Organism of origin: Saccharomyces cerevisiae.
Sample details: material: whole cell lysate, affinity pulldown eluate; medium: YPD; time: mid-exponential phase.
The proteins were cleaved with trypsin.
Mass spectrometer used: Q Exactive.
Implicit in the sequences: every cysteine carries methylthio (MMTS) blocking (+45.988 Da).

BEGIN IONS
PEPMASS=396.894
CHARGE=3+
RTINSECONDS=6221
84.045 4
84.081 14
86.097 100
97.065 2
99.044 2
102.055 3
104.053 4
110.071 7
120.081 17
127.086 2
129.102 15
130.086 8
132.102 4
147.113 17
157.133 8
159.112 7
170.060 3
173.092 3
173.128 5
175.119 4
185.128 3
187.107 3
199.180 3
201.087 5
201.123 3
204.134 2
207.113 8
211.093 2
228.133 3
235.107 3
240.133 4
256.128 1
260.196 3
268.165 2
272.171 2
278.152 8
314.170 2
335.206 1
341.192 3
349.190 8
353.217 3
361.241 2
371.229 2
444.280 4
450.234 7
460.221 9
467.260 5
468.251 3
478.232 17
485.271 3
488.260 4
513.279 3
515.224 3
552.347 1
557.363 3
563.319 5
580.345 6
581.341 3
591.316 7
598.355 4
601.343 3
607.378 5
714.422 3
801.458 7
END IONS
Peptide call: EKLNLLEAMK
Assignment confidence: firm
Mods: none; Formula: C52H93N13O16S; Calculated monoisotopic mass: 1187.6584 Da; Intensity explained: 62%; Bonds covered: 7 of 9; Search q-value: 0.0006; Organism: Saccharomyces cerevisiae; Measured neutral mass: 1187.660 Da; Order taken from the database: E1-L3
Fragment annotation: 84.045 [immonium E-H2O] | 84.081 [immonium K-NH3] | 86.097 [immonium L/I] | 102.055 [a1] | 104.053 [immonium M] | 129.102 [y1-H2O] | 130.086 [y1-NH3] | 147.113 [y1] | 173.092 [internal EA-CO] | 201.087 [internal EA] | 228.133 [internal LN] | 240.133 [b2-H2O] | 278.152 [y2] | 314.170 [internal LEA] | 349.190 [y3] | 353.217 [b3-H2O] | 371.229 [b3] | 460.221 [y4-H2O] | 467.260 [b4-H2O] | 478.232 [y4] | 485.271 [b4] | 580.345 [b5-H2O] | 591.316 [y5] | 598.355 [b5]